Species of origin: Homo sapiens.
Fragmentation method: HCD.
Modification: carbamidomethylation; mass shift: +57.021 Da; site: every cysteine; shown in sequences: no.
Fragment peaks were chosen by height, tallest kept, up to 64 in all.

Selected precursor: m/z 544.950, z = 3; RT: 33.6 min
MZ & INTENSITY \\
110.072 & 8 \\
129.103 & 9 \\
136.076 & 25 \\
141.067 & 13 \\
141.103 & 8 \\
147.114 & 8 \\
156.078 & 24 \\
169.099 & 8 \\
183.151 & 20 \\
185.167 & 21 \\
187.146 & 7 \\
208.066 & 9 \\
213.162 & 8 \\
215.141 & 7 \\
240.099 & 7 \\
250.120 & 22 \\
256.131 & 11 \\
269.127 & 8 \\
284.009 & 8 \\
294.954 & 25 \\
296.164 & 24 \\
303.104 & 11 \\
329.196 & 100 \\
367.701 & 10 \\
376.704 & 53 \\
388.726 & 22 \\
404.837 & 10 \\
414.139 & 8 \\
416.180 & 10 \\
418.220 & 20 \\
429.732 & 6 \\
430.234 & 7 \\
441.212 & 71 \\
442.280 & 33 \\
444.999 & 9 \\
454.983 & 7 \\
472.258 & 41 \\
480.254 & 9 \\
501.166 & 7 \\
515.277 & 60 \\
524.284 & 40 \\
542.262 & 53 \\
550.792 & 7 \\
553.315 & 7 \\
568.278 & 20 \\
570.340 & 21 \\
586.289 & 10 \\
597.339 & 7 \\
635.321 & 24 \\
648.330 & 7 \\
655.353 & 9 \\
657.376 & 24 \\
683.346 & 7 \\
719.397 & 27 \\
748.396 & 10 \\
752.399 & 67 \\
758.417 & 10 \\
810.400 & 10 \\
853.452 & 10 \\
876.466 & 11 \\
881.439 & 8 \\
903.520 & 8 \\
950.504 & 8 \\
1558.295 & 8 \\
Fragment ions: {"imm(H)": 110.072, "b2-H2O": 141.067, "internal-AP-CO": 141.103, "y1": 156.078, "internal-AP": 169.099, "internal-LT-CO": 187.146, "internal-LT": 215.141, "b3-H2O": 269.127, "internal-PPT": 296.164, "y7-H2O(2+)": 367.701, "y7(2+)": 376.704, "b4": 416.180, "y8-H2O(2+)": 418.220, "y4": 441.212, "y10-H2O(2+)": 515.277, "y10(2+)": 524.284, "y5": 542.262, "y11-H2O(2+)": 550.792, "b6-H2O": 568.278, "b6": 586.289, "y6": 655.353, "b7": 683.346, "y7": 752.399, "y8": 853.452, "b9": 881.439, "y9": 950.504}
Putative peptide: GTQEVAPPTPLTPTSH
Probability correct: 0.99
Formula: C71H113N19O25
Share of listed intensity explained: 48%
Protein: Casein kinase I isoform delta (CSNK1D, P48730)
Stretches of unproven order: G1-E4, V5-A6, P13-S15